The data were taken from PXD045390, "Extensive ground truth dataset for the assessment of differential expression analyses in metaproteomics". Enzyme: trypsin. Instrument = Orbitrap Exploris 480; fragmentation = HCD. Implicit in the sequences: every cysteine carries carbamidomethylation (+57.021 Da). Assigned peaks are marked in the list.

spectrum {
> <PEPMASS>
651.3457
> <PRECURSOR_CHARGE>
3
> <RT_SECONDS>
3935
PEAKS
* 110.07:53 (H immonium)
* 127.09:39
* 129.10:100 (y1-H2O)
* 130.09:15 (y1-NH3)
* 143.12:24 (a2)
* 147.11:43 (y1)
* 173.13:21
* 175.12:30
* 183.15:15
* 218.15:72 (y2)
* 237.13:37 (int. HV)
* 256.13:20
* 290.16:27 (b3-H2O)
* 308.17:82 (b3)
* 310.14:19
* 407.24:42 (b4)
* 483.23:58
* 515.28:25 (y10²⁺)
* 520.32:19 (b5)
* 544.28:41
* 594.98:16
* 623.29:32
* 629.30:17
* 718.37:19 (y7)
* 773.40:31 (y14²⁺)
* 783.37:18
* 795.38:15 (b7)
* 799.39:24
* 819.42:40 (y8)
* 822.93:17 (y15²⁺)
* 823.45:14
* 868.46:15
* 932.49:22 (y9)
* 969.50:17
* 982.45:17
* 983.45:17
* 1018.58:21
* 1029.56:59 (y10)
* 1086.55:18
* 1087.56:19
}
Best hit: GIHVICDKPLTSNLADAK [near certain]
PTMs: only the fixed ones; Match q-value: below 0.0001; Neutral mass: 1951.015 Da; Stretches of unproven order: G1-H3, C6-D7, S12-D16